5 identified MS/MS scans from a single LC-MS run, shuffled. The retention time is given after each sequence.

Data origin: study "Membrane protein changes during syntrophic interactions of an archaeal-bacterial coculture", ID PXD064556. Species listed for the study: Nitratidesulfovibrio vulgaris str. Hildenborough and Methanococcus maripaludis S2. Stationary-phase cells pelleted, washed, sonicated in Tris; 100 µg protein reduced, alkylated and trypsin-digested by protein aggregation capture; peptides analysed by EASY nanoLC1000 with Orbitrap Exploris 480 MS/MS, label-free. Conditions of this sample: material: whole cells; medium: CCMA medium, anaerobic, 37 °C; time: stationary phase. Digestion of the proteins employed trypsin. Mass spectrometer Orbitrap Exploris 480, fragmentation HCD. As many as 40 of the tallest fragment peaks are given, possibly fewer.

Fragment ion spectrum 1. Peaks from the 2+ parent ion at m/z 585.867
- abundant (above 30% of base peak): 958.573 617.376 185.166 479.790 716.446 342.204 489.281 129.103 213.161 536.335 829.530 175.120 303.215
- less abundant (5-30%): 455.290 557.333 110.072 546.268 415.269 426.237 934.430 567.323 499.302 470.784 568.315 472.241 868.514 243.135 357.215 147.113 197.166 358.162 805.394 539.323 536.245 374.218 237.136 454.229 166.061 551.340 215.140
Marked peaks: 175.12 (y1 +R) | 303.22 (y2 +K) | 489.28 (y4 +GE) | 617.38 (y5 +K) | 716.45 (y6 +V) | 829.53 (y7 +L) | 415.27 (y7^2+) | 958.57 (y8 +E) | 479.79 (y8^2+) | 536.34 (y9^2+ +I) | 213.16 (b2 +VI) | 342.20 (b3 +E) | 455.29 (b4 +L) | 868.51 (b8) | 470.78 (y8-18^2+) | 185.17 (a2) | 215.14 (IE-28 internal) | 243.14 (IE internal)
Peptide: VIELVKGEKR [99%]
Eluted at 10.8 min

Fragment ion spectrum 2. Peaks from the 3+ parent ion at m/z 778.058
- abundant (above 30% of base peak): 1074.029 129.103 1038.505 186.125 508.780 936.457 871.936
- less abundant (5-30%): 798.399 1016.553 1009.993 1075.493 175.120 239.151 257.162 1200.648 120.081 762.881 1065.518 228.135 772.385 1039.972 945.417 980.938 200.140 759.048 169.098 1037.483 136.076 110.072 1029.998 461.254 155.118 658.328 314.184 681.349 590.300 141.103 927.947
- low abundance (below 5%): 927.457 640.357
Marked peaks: 175.12 (y1 +R) | 1016.55 (y8) | 508.78 (y8^2+) | 681.35 (y11^2+ +VMD) | 762.88 (y12^2+ +Y) | 798.40 (y13^2+ +A) | 871.94 (y14^2+ +F) | 936.46 (y15^2+ +E) | 1009.99 (y16^2+ +F) | 1038.51 (y17^2+ +G) | 1074.03 (y18^2+ +A) | 759.05 (y19^3+ +K) | 186.13 (b2 +GK) | 257.16 (b3 +A) | 314.18 (b4 +G) | 461.25 (b5 +F) | 590.30 (b6 +E) | 927.46 (y15-18^2+) | 169.10 (b2-17) | 239.15 (b3-18) | 927.95 (b17-18^2+) | 772.39 (prec-17^3+) | 200.14 (KA internal) | 120.08 (imm. F) | 136.08 (imm. Y)
Peptide: GKAGFEFAYVMDGLKEERER [99%]
Eluted at 30.6 min

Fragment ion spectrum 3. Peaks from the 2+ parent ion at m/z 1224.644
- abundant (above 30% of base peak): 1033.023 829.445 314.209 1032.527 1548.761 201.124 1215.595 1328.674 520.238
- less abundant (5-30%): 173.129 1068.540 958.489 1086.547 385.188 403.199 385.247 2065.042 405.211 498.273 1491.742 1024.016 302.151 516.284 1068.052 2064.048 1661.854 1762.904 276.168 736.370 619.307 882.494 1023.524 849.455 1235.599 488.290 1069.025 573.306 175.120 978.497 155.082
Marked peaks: 175.12 (y1 +R) | 276.17 (y2 +T) | 405.21 (y3 +E) | 520.24 (y4 +D) | 619.31 (y5 +V) | 829.45 (y7 +PL) | 958.49 (y8 +E) | 1086.55 (y9 +Q) | 1215.60 (y10 +E) | 1328.67 (y11 +L) | 1491.74 (y12 +Y) | 1548.76 (y13 +G) | 1661.85 (y14 +I) | 1762.90 (y15 +T) | 2064.05 (y18 +PGF) | 1032.53 (y18^2+) | 201.12 (b2 +TV) | 314.21 (b3 +L) | 385.25 (b4 +A) | 1068.54 (y9-18) | 1023.52 (y18-18^2+) | 1024.02 (y18-17^2+) | 173.13 (a2) | 155.08 (PG internal) | 302.15 (PGF internal) | 403.20 (PGFT internal) | 516.28 (PGFTI internal) | 573.31 (PGFTIG internal) | 1033.02 (y18^2+ iso1) | 2065.04 (y18 iso1)
Peptide: TVLAPGFTIGYLEQEPLVDETR [99%]
Eluted at 43.5 min

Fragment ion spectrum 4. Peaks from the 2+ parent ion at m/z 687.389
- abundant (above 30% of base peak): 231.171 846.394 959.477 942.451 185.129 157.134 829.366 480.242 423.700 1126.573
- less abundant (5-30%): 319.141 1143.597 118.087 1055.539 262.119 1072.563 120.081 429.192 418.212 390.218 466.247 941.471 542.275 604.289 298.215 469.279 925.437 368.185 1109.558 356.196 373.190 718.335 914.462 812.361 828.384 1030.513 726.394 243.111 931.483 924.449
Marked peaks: 118.09 (y1 +V) | 231.17 (y2 +L) | 262.12 (b2 +FN) | 319.14 (b3 +G) | 418.21 (b4 +V) | 604.29 (b5 +W) | 718.34 (b6 +N) | 846.39 (b7 +Q) | 959.48 (b8 +L) | 1072.56 (b9 +L) | 1143.60 (b10 +A) | 828.38 (b7-18) | 829.37 (b7-17) | 941.47 (b8-18) | 942.45 (b8-17) | 1055.54 (b9-17) | 1126.57 (b10-17) | 390.22 (a4) | 931.48 (a8) | 157.13 (LA-28 internal) | 185.13 (LA internal) | 243.11 (NQ internal) | 298.22 (LLA internal) | 356.20 (NQL internal) | 429.19 (WNQ internal) | 469.28 (NQLL internal) | 542.28 (WNQL internal) | 120.08 (imm. F)
Peptide: FNGVWNQLLALV [99%]
Eluted at 56.8 min

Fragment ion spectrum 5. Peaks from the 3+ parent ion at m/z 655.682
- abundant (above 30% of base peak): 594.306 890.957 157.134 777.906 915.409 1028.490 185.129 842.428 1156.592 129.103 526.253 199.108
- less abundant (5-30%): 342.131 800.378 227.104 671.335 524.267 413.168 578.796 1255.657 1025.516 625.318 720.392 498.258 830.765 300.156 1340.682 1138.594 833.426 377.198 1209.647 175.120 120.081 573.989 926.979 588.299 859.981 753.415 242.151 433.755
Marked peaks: 175.12 (y1 +R) | 377.20 (y3 +MA) | 524.27 (y4 +F) | 671.34 (y5 +F) | 800.38 (y6 +E) | 915.41 (y7 +D) | 1028.49 (y8 +L) | 1156.59 (y9 +K) | 578.80 (y9^2+) | 1255.66 (y10 +V) | 720.39 (y12^2+ +AL) | 777.91 (y13^2+ +D) | 842.43 (y14^2+ +E) | 890.96 (y15^2+ +P) | 594.31 (y15^3+) | 185.13 (b2 +LA) | 526.25 (b5 +PED) | 833.43 (y14-18^2+) | 157.13 (a2) | 498.26 (a5) | 199.11 (PE-28 internal) | 227.10 (PE internal) | 300.16 (DAL internal) | 342.13 (PED internal) | 413.17 (APED internal) | 625.32 (PEDALV internal) | 120.08 (imm. F)
Peptide: LAPEDALVKLDEFFMAR [99%]
Eluted at 52.0 min